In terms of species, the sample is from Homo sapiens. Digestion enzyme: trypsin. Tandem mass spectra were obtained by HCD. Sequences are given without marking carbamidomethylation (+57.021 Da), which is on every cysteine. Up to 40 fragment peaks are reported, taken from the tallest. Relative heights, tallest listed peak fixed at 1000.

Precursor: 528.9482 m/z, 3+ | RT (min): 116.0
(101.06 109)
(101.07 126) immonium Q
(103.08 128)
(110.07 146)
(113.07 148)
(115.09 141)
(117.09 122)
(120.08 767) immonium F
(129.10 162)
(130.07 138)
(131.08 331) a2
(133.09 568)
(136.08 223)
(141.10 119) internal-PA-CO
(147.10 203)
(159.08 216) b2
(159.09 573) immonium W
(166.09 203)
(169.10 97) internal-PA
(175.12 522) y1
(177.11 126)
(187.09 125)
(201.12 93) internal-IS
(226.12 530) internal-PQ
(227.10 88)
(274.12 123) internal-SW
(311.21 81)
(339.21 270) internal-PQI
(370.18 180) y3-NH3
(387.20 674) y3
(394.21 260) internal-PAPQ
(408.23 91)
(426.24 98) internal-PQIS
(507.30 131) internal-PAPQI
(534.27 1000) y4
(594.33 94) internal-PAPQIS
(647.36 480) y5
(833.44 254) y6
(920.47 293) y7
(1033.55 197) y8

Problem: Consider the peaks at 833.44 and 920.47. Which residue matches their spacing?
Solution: The peaks are 87.03 apart, matching serine (S) with residue mass 87.03.

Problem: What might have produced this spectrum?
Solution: GTPAPQISWIFPDR, 0.99